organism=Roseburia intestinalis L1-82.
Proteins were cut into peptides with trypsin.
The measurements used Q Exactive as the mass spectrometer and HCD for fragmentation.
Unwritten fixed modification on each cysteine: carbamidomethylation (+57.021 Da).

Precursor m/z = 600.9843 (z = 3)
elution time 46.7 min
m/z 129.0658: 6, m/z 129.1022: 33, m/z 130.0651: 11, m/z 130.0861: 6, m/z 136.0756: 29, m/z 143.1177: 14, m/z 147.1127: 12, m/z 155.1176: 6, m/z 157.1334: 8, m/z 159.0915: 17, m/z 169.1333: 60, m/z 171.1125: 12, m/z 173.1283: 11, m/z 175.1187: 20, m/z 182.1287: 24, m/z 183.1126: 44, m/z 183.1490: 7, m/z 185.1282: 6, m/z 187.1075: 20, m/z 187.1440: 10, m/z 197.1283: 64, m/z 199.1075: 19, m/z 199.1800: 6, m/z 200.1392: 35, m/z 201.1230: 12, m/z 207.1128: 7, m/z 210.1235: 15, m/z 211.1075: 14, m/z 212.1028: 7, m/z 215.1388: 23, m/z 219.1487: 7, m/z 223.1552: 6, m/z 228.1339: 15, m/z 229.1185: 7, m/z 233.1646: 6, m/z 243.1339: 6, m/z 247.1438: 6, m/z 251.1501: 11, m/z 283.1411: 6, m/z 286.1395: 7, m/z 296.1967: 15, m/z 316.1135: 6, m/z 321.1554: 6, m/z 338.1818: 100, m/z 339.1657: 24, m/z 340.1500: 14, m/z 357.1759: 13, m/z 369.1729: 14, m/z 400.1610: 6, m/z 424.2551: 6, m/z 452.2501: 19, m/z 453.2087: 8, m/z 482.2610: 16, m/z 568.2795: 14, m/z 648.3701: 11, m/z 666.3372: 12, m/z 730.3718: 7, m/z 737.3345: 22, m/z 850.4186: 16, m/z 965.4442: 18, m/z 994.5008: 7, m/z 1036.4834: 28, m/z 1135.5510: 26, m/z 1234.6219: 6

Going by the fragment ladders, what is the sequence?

The neutral mass of the precursor (m/z 600.9843, 3+) is 1799.931 Da.

y ladder as read from the C-terminus, with water plus a proton (19.018) as the base:
y1 175.1187: +156.1009 = R
y2 338.1818: +163.0631 = Y
y3 453.2087: +115.0269 = D
y5 737.3345: +284.1258 = tentatively F + H, order unknown
y6 850.4186: +113.0841 = L/I
y7 965.4442: +115.0256 = D
y8 1036.4834: +71.0392 = A
y9 1135.5510: +99.0676 = V
y10 1234.6219: +99.0709 = V
Delta (MH+ - last y): 566.32 = a stretch of undetermined residues

The b-ion series, read from the N-terminus, with a start of 1.007 (one proton):
b2 228.1339: +227.1266 = tentatively A + R, or L/I + N, or Q + V, order unknown
b3 357.1759: +129.0420 = E

Joining the ladders at b 357.1759 and y 1234.6219: 210.15 = tentatively L/I + P, order unknown

These steps get as far as <gap 227.1266>E<gap 210.15>VVADL<gap 284.1258>DYR, leaving the gaps open. Mass does not tell L from I, so L stands for either.

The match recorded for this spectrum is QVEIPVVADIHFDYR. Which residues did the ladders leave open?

The gap of 227.1266 is QV, calculated 227.127.
The gap of 210.15 is IP, calculated 210.137.
The gap of 284.1258 is HF, calculated 284.127.
Its calculated mass is 1799.921 Da, and the precursor gives 1799.931.

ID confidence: 99%
Fragment assignments:
- 175.1187: y1
- 338.1818: y2
- 453.2087: y3
- 737.3345: y5
- 369.1729: y5++
- 850.4186: y6
- 965.4442: y7
- 1036.4834: y8
- 1135.5510: y9
- 568.2795: y9++
- 1234.6219: y10
- 666.3372: y11++
- 228.1339: b2
- 357.1759: b3
- 321.1554: y2-NH3
- 210.1235: b2-H2O
- 211.1075: b2-NH3
- 339.1657: b3-H2O
- 340.1500: b3-NH3
- 452.2501: b4-H2O
- 648.3701: b6-H2O
- 200.1392: a2
- 143.1177: int(VA-CO)
- 169.1333: int(PV-CO)
- 171.1125: int(VA)
- 197.1283: int(PV)
- 201.1230: int(VE-CO)
- 215.1388: int(EI-CO)
- 223.1552: int(IH-CO)
- 229.1185: int(VE)
- 243.1339: int(EI)
- 251.1501: int(IH)
- 286.1395: int(VAD)
- 296.1967: int(PVV)
- 400.1610: int(HFD)
- 482.2610: int(PVVAD)
- 136.0756: immonium Y